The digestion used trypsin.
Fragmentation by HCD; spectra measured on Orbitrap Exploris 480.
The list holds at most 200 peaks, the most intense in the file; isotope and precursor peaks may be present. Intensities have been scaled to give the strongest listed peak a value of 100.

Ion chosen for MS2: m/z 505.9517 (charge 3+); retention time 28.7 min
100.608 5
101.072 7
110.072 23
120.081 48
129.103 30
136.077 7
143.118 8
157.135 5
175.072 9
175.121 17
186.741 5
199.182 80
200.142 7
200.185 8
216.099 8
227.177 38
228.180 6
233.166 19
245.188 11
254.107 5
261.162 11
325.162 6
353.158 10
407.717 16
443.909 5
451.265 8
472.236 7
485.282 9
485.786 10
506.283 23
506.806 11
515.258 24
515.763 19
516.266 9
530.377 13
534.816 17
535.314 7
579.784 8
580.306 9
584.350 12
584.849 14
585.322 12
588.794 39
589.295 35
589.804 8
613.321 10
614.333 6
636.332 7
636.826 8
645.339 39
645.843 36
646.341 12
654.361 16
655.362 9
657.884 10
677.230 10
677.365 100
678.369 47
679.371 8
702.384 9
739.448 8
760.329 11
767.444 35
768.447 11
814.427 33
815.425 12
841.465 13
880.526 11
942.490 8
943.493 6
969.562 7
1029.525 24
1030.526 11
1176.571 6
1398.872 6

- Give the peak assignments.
  175.121: y(1)+ +R
451.265: y(3)+ +YL
580.306: y(4)+ +E
677.365: y(5)+ +P
814.427: y(6)+ +H
407.717: y(6)++
942.490: y(7)+ +Q
1029.525: y(8)+ +S
515.258: y(8)++
1176.571: y(9)+ +F
588.794: y(9)++
645.339: y(10)++ +L
227.177: b(2)+ +LL
579.784: y(9)-H2O++
636.332: y(10)-H2O++
636.826: y(10)-NH3++
199.182: a(2)+
216.099: internal SQ
233.166: internal LF-CO
261.162: internal LF
353.158: internal SQH
101.072: Imm-Q
110.072: Imm-H
120.081: Imm-F
136.077: Imm-Y
200.185: a(2)+ iso1
228.180: b(2)+ iso1
515.763: y(8)++ iso1
516.266: y(8)++ iso2
589.295: y(9)++ iso1
645.843: y(10)++ iso1
646.341: y(10)++ iso2
678.369: y(5)+ iso1
679.371: y(5)+ iso2
815.425: y(6)+ iso1
943.493: y(7)+ iso1
1030.526: y(8)+ iso1

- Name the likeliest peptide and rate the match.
  LLLFSQHPEYLR - 99%

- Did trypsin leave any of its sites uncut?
  None were missed.